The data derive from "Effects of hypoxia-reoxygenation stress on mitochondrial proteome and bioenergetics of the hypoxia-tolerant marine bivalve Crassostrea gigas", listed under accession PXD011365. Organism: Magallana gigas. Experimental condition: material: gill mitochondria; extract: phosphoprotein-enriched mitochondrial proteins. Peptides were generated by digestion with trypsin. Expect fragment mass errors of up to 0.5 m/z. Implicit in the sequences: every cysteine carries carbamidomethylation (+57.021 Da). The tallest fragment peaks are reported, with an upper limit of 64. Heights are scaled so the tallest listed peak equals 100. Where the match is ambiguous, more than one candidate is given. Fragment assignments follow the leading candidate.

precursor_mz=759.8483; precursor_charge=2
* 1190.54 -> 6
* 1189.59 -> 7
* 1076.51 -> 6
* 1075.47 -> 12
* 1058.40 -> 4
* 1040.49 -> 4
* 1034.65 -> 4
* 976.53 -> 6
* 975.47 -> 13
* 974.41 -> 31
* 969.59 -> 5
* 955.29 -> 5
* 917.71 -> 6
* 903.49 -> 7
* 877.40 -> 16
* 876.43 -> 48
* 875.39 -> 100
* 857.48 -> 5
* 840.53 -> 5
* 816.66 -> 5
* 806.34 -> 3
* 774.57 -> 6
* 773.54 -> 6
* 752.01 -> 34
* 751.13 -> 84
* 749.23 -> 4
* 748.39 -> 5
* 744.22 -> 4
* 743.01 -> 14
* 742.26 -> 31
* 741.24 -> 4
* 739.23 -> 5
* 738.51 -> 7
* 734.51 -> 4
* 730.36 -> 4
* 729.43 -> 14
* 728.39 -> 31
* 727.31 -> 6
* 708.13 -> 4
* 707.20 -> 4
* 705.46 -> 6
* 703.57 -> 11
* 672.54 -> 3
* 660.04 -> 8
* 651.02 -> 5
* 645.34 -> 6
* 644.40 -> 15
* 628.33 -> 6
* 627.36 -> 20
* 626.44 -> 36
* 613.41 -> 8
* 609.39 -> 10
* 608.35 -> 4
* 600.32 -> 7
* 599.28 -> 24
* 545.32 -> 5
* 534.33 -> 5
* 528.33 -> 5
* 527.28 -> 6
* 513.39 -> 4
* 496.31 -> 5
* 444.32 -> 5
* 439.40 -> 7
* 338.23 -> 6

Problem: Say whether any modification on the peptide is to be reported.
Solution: No, nothing to report.

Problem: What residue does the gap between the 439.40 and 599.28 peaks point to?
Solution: Measured gap 159.88 versus residue mass 160.03: a match to cysteine (C) with carbamidomethylation.

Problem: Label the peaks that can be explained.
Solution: y2 +YR (338.23); y3 +T (439.40); y4 +C (599.28); y5 +E (728.39); y6 +F (875.39); y7 +V (974.41); y8 +T (1075.47); y9 +N (1189.59); y11 2+ +SE (703.57); b4 (444.32); b5 +T (545.32); b6 +V (644.40); y6-H2O (857.48); b5-H2O (527.28); b6-H2O (626.44); b8-NH3 (903.49); precursor-H2O 2+ (751.13); y4 isotope (600.32); b6 isotope (645.34); y5 isotope (729.43); y6 isotope (876.43); y7 isotope (975.47); y8 isotope (1076.51); y9 isotope (1190.54)

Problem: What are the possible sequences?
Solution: LSENTVFECTYR (confident, 99%)